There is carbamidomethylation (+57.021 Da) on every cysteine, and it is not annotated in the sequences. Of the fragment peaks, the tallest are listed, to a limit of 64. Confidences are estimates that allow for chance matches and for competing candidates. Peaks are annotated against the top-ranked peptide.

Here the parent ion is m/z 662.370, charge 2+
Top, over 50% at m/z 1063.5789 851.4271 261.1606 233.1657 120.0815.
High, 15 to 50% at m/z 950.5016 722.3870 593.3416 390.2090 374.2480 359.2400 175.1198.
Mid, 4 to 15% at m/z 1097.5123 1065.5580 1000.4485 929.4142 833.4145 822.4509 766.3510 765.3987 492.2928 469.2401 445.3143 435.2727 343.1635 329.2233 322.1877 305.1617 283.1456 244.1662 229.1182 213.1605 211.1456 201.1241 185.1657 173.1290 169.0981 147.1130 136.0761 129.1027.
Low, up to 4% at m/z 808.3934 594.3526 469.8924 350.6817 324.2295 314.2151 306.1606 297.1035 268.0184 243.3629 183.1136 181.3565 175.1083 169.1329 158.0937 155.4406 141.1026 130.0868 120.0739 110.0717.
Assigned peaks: 175.1198 -> y1, 322.1877 -> y2, 435.2727 -> y3, 492.2928 -> y4, 593.3416 -> y5, 722.3870 -> y6, 851.4271 -> y7, 950.5016 -> y8, 1063.5789 -> y9, 261.1606 -> b2, 374.2480 -> b3, 158.0937 -> y1-NH3, 305.1617 -> y2-NH3, 833.4145 -> y7-H2O, 233.1657 -> a2, 185.1657 -> LV-CO internal, 201.1241 -> VE-CO internal, 213.1605 -> LV internal, 229.1182 -> VE internal, 120.0815 -> Imm-F
Rank 1: LFLVEETGLFR - 0.99
Mods: none
Bonds covered: 9 of 10
Neutral mass: 1322.725 Da
Residues whose order the peaks leave open: L1-F2

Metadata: Sampled organism(s): Homo sapiens. Frag. method: HCD.